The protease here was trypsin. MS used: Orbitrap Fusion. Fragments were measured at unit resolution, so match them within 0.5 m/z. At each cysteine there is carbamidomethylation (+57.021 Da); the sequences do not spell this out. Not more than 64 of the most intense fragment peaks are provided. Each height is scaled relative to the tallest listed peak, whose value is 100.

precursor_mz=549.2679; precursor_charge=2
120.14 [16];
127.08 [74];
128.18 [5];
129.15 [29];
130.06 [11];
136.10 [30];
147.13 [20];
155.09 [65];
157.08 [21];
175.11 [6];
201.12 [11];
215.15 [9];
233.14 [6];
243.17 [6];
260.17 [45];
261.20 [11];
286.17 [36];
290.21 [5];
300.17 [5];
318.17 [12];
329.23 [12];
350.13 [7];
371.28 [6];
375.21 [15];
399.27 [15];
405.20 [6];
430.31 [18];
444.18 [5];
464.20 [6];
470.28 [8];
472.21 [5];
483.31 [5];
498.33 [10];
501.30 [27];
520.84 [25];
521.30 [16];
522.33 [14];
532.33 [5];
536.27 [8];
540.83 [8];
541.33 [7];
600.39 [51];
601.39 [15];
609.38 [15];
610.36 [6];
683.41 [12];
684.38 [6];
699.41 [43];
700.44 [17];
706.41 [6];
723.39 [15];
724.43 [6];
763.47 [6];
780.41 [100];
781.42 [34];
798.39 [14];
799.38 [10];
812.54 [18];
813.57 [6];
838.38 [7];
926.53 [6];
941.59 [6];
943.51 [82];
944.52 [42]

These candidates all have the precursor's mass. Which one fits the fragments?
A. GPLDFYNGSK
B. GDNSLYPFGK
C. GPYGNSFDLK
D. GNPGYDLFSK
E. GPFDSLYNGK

The peptide is GPYGNSFDLK (C).

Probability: 99%
Fragment ions:
ion	m/z
y1	147.13
y2	260.17
y4	522.33
y5	609.38
y6	723.39
y7	780.41
y8	943.51
y9²⁺	520.84
b2	155.09
b3	318.17
b8	838.38
y1-H2O	129.15
y2-NH3	243.17
y7-NH3	763.47
y8-NH3	926.53
b3-H2O	300.17
a2	127.08
a3	290.21
b4 or y3	375.21
Imm-F	120.14
Imm-Y	136.10
y5+i	610.36
y6+i	724.43
y7+i	781.42
y8+i	944.52